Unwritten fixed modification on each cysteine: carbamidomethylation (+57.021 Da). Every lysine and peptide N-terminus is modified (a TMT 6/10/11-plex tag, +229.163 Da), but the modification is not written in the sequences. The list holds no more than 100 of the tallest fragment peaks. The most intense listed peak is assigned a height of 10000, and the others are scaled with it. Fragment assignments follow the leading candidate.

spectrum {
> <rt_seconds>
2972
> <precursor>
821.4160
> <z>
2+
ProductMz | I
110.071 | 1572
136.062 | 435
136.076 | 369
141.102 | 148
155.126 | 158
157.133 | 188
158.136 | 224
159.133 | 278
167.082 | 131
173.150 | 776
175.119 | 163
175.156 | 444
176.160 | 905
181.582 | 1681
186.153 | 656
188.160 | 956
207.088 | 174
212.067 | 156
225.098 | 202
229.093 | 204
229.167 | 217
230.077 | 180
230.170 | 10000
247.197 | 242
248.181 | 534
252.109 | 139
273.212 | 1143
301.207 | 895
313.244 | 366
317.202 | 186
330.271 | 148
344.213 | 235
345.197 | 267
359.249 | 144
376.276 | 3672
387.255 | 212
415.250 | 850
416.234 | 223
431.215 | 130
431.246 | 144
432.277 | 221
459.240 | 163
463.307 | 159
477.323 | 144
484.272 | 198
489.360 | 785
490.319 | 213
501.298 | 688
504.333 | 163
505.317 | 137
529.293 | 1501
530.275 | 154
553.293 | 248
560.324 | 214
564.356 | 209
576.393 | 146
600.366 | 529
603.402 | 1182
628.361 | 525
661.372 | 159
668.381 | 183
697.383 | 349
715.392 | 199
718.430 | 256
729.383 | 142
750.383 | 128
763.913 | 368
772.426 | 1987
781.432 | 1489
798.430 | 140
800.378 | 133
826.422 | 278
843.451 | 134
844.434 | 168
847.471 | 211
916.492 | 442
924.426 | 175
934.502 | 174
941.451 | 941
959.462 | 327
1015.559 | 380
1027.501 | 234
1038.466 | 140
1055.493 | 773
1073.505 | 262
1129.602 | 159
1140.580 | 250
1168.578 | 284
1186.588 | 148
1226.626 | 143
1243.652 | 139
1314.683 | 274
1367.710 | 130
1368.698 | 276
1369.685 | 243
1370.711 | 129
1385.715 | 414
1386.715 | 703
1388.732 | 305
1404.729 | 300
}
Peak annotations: {"y1+ +K": 376.276, "y2+ +I": 489.360, "y3+ +N": 603.402, "y4+ +D": 718.430, "y5+ +E": 847.471, "b1+ +A": 301.207, "b2+ +N": 415.250, "b3+ +N": 529.293, "b4+ +V": 628.361, "y1-NH3+": 359.249, "y6-H3PO4+": 916.492, "y7-H3PO4+": 1015.559, "y8-H3PO4+": 1129.602, "y9-H3PO4+": 1243.652, "b5-H3PO4+": 697.383, "b6-H3PO4+": 826.422, "b7-H3PO4+": 941.451, "b8-H3PO4+": 1055.493, "b9-H3PO4+": 1168.578, "a1+": 273.212, "a2+": 387.255, "a3+": 501.298, "a4+": 600.366, "precursor-H3PO4++": 772.426, "whole tag": 230.170}
Shortlist:
1. ANNVS(ph)EDNIK 99%
Elemental formula: C60[13C]8H115N16[15N]2O26P
Theoretical neutral mass: 1640.8177 Da
Share of listed intensity explained: 55%
Protein's organism: Plasmodium falciparum
Precursor neutral mass: 1640.817 Da

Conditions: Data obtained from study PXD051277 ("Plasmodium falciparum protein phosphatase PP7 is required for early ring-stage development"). Material from Plasmodium falciparum 3D7 was analysed. Recorded for this sample: strain: 3D7 DiCre PP7-HA:loxP; material: schizonts (saponin-lysed parasite pellet); medium: RPMI 1640 with Albumax II in human erythrocytes; extract: SMOAC phosphopeptide enrichment, basic reversed-phase fractionation; tmt channels: vehicle (DMSO) vs rapamycin-induced PP7 disruption, 5 each; fraction: fraction 4. Enzyme: trypsin. Fragment spectra were generated by HCD and measured on Orbitrap Eclipse.